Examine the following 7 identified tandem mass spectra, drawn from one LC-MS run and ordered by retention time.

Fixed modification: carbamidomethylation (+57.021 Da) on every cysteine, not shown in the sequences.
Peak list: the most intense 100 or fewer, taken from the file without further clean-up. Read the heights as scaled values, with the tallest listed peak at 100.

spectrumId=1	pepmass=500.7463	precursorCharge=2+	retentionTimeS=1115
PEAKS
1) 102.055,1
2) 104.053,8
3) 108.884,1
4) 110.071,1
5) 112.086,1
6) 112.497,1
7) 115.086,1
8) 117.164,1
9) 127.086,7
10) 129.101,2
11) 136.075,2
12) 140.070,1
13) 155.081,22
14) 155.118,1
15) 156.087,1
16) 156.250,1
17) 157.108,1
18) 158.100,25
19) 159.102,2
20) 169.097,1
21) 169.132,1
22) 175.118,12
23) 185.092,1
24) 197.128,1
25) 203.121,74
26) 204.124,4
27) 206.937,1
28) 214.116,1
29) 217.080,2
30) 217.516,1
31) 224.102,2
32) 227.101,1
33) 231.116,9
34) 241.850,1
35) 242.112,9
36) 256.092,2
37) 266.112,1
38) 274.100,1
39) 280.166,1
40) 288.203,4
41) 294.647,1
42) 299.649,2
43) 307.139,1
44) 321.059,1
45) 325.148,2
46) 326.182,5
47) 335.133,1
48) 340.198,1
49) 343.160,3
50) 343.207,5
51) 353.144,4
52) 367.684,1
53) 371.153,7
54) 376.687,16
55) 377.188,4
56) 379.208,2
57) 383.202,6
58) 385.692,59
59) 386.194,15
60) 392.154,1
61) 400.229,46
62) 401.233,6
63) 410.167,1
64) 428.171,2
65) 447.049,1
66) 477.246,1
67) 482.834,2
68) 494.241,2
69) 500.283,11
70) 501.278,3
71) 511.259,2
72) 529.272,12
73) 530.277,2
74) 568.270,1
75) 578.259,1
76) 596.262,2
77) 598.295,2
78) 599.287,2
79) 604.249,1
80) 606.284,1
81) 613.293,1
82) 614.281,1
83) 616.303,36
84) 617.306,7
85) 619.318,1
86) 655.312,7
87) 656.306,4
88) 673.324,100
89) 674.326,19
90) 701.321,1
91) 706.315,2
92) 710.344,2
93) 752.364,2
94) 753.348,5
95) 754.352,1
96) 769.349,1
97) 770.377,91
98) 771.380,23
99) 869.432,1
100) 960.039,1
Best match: MVPGSEGPAR (confidence 0.99)
Theoretical neutral mass: 999.4808 Da
Error: -2.7 ppm
Explained intensity: 85%
Backbone bonds with an ion: 7 of 9
Peaks accounted for: 673.32 is y7 | 770.38 is y8 | 203.12 is a2 | 385.69 is y8^2 | 400.23 is y4 | 616.30 is y6 | 771.38 is y8 13C | 155.08 is internal PG | 674.33 is y7 13C | 376.69 is y8-H2O^2 | 386.19 is y8^2 13C | 175.12 is y1 | 529.27 is y5 | 242.11 is internal PGS | 231.12 is b2 | 104.05 is Imm-M | 655.31 is y7-H2O | 127.09 is internal PG-CO | 617.31 is y6 13C | 371.15 is internal PGSE | 401.23 is y4 13C | 383.20 is y4-NH3 | 326.18 is y3-NH3 | 343.21 is y3 | 753.35 is y8-NH3 | 204.12 is a2 13C | 377.19 is y8-H2O^2 13C | 752.36 is y8-H2O | 598.30 is y6-H2O | 256.09 is internal GSE-H2O | 299.65 is y6-H2O^2 | 217.08 is internal SE | 511.26 is y5-H2O | 530.28 is y5 13C | 224.10 is internal PGS-H2O | 112.09 is Imm-R-NH3 | 754.35 is y8-NH3 13C | 274.10 is internal GSE | 102.06 is Imm-E | 157.11 is y1-H2O | 197.13 is internal VP | 169.10 is internal PA | 169.13 is internal VP-CO

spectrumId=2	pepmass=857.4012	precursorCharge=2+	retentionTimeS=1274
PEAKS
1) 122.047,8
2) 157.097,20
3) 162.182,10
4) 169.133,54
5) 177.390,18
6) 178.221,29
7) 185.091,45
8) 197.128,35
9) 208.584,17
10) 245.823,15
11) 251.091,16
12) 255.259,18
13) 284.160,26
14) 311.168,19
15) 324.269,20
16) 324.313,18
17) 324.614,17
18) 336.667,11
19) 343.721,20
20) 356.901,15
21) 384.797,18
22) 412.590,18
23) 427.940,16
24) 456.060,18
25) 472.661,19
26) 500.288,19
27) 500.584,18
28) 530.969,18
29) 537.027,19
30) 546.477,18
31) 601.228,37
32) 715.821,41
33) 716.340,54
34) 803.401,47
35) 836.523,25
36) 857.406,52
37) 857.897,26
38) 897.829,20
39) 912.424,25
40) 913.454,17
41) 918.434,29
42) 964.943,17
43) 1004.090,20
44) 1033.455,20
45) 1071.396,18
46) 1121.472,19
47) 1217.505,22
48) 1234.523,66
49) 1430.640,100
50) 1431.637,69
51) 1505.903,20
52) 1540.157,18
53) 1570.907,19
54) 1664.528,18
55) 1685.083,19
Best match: SPVPVNSDDSPQQTSR (confidence 0.90)
Theoretical neutral mass: 1712.7966 Da
Error: -5.1 ppm
Explained intensity: 39%
Backbone bonds with an ion: 6 of 15
Peaks accounted for: 1430.64 is y13 | 1431.64 is y13 13C | 1234.52 is y11 | 857.41 is parent^2 | 803.40 is y7 | 185.09 is b2 | 715.82 is y13^2 | 918.43 is y8 | 284.16 is b3 | 1217.51 is y11-NH3 | 157.10 is a2 | 1033.46 is y9 | 311.17 is internal PVN

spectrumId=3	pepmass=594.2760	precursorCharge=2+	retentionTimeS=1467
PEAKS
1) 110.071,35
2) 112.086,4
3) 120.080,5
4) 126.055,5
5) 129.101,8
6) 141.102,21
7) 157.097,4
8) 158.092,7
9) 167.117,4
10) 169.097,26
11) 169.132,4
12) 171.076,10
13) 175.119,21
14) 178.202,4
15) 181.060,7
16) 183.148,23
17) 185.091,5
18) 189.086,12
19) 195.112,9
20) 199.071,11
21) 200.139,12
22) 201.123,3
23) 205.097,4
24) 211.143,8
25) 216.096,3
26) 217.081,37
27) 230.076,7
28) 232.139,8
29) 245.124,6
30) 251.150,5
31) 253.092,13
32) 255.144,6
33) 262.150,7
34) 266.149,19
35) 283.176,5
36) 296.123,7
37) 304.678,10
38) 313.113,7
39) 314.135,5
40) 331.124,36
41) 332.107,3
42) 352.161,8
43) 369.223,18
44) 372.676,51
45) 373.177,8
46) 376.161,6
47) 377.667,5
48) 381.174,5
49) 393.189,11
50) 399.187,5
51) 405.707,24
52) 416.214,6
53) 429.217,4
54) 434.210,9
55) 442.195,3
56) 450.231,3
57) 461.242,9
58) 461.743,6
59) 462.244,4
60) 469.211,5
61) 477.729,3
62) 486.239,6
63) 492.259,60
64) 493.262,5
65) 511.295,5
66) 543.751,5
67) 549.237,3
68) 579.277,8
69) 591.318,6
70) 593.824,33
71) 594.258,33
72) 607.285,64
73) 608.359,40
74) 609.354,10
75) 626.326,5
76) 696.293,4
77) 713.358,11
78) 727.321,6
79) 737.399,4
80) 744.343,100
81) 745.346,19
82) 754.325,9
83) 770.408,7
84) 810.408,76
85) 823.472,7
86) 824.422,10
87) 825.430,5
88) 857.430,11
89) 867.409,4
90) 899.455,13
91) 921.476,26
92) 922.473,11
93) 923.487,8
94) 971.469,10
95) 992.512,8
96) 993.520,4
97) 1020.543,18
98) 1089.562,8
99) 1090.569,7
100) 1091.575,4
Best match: TDNIHDVMSR (confidence 0.99)
Theoretical neutral mass: 1186.5401 Da
Error: -2.2 ppm
Explained intensity: 45%
Backbone bonds with an ion: 9 of 9
Peaks accounted for: 744.34 is y6 | 607.29 is y5 | 492.26 is y4 | 372.68 is y6^2 | 217.08 is b2 | 331.12 is b3 | 110.07 is Imm-H | 175.12 is y1 | 745.35 is y6 13C | 253.09 is internal HD | 189.09 is a2 | 393.19 is y3 | 199.07 is b2-H2O | 857.43 is y7 | 971.47 is y8 | 373.18 is y6^2 13C | 352.16 is internal HDV | 230.08 is internal DN | 158.09 is y1-NH3 | 313.11 is b3-H2O | 262.15 is y2 | 486.24 is y8^2 | 245.12 is y2-NH3 | 376.16 is y3-NH3 | 727.32 is y6-NH3 | 493.26 is y4 13C | 251.15 is internal IH | 543.75 is y9^2 | 696.29 is b6 | 429.22 is y7^2 | 112.09 is Imm-R-NH3 | 477.73 is y8-NH3^2

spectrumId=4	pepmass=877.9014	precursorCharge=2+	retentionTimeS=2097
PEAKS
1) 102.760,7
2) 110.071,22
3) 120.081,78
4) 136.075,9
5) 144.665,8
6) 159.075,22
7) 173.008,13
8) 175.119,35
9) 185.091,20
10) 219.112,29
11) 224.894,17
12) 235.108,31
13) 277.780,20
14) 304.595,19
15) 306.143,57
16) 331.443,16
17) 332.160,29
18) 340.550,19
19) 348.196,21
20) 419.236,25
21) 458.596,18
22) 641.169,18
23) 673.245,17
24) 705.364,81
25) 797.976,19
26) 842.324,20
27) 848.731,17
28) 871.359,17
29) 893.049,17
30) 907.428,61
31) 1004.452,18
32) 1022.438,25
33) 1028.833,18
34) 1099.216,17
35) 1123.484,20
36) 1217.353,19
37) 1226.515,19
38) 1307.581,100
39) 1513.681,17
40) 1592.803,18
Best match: SAFAAPSTDSDQGTPFR (confidence 0.99)
Theoretical neutral mass: 1753.7907 Da
Error: -1.4 ppm
Explained intensity: 54%
Backbone bonds with an ion: 9 of 16
Peaks accounted for: 1307.58 is y12 | 705.36 is y6 | 120.08 is Imm-F | 907.43 is y8 | 306.14 is b3 | 175.12 is y1 | 219.11 is internal AF | 419.24 is y3 | 1022.44 is y9 | 159.08 is b2 | 185.09 is internal PS | 1123.48 is y10 | 1004.45 is y9-H2O

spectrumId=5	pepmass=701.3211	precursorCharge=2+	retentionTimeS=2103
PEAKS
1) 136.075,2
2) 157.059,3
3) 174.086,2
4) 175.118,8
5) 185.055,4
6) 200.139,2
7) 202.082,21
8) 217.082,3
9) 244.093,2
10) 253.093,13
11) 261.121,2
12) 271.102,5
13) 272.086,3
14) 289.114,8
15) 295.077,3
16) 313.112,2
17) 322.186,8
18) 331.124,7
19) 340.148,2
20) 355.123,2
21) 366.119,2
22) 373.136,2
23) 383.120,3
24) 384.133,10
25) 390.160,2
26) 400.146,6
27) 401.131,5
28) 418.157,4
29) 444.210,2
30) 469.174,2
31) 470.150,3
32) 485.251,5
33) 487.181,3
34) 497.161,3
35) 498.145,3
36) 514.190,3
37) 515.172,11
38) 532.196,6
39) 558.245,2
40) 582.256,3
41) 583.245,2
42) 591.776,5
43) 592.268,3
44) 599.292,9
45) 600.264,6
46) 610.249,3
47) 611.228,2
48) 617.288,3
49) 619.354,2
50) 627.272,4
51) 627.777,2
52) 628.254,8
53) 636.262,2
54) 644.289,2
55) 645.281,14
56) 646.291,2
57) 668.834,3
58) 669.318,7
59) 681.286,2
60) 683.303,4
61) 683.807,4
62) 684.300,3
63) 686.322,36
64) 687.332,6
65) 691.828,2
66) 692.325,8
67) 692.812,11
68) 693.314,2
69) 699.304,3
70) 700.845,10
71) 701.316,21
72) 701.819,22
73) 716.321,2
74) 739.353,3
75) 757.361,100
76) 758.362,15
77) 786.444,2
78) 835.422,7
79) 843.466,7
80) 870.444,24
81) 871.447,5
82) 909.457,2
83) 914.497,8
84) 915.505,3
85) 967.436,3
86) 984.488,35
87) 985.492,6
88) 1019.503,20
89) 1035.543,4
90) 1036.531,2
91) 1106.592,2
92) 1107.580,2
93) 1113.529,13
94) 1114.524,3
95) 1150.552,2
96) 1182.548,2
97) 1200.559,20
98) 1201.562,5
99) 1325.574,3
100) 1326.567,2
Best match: SNSENIASNYFR (confidence 0.99)
Theoretical neutral mass: 1400.6321 Da
Error: -3.1 ppm
Explained intensity: 72%
Backbone bonds with an ion: 10 of 11
Peaks accounted for: 757.36 is y6 | 686.32 is y5 | 984.49 is y8 | 870.44 is y7 | 701.82 is parent^2 13C | 202.08 is b2 | 701.32 is parent^2 | 1200.56 is y10 | 758.36 is y6 13C | 645.28 is b6 | 1113.53 is y9 | 692.81 is parent-NH3^2 | 515.17 is b5-NH3 | 599.29 is y4 | 628.25 is b6-NH3 | 175.12 is y1 | 322.19 is y2 | 289.11 is b3 | 331.12 is internal NSE | 532.20 is b5 | 400.15 is b4-H2O | 985.49 is y8 13C | 687.33 is y5 13C | 485.25 is y3 | 1201.56 is y10 13C | 591.78 is y10-H2O^2 | 271.10 is b3-H2O | 871.45 is y7 13C | 401.13 is b4-NH3 | 418.16 is b4 | 627.27 is b6-H2O | 185.06 is b2-NH3 | 217.08 is internal SE | 514.19 is b5-H2O | 592.27 is y10-NH3^2 | 272.09 is b3-NH3 | 617.29 is a6 | 1114.52 is y9 13C | 739.35 is y6-H2O | 693.31 is parent-NH3^2 13C | 444.21 is internal SENI | 313.11 is internal NSE-H2O | 136.08 is Imm-Y | 1182.55 is y10-H2O | 244.09 is internal EN | 261.12 is a3 | 390.16 is a4 | 174.09 is a2 | 716.32 is b7

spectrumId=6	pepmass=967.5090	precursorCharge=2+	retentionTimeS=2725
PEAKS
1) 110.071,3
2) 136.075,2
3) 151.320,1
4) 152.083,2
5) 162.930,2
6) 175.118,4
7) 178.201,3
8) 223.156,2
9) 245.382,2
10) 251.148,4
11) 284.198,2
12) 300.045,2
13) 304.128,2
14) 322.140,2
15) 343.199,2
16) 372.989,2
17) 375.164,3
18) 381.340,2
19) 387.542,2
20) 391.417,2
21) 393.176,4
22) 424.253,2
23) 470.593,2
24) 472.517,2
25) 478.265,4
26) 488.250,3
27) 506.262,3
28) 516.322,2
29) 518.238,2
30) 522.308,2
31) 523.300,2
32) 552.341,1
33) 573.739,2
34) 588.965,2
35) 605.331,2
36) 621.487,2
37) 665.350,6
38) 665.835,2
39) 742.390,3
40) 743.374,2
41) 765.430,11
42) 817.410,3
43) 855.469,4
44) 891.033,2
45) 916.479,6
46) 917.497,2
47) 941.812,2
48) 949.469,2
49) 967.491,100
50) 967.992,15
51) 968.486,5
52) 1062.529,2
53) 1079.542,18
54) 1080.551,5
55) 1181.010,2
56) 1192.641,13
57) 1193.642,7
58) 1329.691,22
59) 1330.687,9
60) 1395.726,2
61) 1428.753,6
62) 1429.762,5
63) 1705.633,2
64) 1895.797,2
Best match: YGTALVHLYVNETLANR (confidence 0.99)
Theoretical neutral mass: 1933.0058 Da
Error: -1.2 ppm
Explained intensity: 44%
Backbone bonds with an ion: 9 of 16
Peaks accounted for: 1329.69 is y11 | 1079.54 is y9 | 1192.64 is y10 | 1330.69 is y11 13C | 1193.64 is y10 13C | 1428.75 is y12 | 665.35 is y11^2 | 916.48 is y8 | 1429.76 is y12 13C | 1080.55 is y9 13C | 478.27 is a5 | 175.12 is y1 | 251.15 is internal HL | 393.18 is b4 | 855.47 is b8 | 488.25 is b5-H2O | 110.07 is Imm-H | 375.16 is b4-H2O | 742.39 is b7 | 506.26 is b5 | 817.41 is y7 | 304.13 is b3-H2O | 605.33 is b6 | 322.14 is b3 | 284.20 is internal ALV | 1062.53 is y9-NH3 | 343.20 is internal GTAL | 136.08 is Imm-Y | 223.16 is internal HL-CO

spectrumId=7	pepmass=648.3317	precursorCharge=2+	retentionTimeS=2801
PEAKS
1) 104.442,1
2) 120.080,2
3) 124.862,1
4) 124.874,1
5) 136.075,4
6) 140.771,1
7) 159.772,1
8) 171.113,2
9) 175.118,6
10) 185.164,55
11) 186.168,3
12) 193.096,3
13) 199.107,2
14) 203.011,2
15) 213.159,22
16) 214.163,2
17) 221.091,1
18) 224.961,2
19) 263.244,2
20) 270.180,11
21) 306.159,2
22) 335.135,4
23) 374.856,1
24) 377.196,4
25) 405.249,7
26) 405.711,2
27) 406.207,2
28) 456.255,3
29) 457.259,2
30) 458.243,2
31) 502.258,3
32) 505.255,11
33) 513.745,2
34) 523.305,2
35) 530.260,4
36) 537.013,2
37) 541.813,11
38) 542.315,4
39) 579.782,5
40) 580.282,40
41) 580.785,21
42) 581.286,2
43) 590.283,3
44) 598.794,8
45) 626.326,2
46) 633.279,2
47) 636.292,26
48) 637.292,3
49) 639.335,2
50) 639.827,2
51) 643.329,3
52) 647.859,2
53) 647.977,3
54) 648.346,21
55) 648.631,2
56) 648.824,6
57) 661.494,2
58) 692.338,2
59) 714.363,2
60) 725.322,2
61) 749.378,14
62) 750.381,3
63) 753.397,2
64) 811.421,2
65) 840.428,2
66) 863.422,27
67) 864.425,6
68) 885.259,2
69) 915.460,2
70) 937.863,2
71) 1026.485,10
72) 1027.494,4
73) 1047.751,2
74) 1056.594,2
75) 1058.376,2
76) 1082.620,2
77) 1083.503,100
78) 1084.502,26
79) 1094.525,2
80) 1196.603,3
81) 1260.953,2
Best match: VIGYNLMQAMR (confidence 0.99)
Theoretical neutral mass: 1294.6526 Da
Error: -2.9 ppm
Explained intensity: 65%
Backbone bonds with an ion: 10 of 10
Peaks accounted for: 1083.50 is y9 | 185.16 is a2 | 863.42 is y7 | 1084.50 is y9 13C | 636.29 is y5 | 213.16 is b2 | 749.38 is y6 | 270.18 is b3 | 505.26 is y4 | 1026.49 is y8 | 598.79 is y10^2 | 175.12 is y1 | 864.43 is y7 13C | 530.26 is b5-NH3 | 377.20 is y3 | 136.08 is Imm-Y | 335.14 is internal GYN | 1027.49 is y8 13C | 637.29 is y5 13C | 193.10 is internal GY-CO | 590.28 is y10-NH3^2 | 186.17 is a2 13C | 750.38 is y6 13C | 306.16 is y2 | 171.11 is internal IG | 214.16 is b2 13C | 513.75 is y8^2 | 221.09 is internal GY

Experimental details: Experimental condition: run type: standard. Spectra were acquired by HCD fragmentation. No biological sample was used; the peptides were synthesised.